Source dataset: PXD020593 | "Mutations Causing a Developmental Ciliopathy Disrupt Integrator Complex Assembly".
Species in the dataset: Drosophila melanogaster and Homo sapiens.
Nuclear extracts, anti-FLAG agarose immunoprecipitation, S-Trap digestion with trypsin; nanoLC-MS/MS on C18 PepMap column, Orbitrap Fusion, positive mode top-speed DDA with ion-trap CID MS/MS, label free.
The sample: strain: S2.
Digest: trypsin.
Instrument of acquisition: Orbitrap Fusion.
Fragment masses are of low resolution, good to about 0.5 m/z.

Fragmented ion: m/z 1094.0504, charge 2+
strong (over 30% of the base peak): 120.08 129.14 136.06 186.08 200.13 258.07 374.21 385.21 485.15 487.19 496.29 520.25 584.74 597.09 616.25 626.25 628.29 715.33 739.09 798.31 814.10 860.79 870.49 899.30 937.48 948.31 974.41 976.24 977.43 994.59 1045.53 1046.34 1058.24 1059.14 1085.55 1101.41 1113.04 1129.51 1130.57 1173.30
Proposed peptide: VNANMDQLQAQMQVEIVQK (confidence 90%)
Mods: none
Formula: C91H155N27O31S2
Monoisotopic mass: 2186.0824 Da
Explained intensity: 18%
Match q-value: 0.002
Protein: Enhancer of mRNA-decapping protein 4 homolog (Ge-1, Q9VKK1)
Protein positions: 1025-1043
Protein's organism: Drosophila melanogaster
Neutral mass: 2186.086 Da
Fragment annotation: a2+ at 186.08, y3+ at 374.21, y4+ at 487.19, y5+ at 616.25, y6+ at 715.33, y8+ at 974.41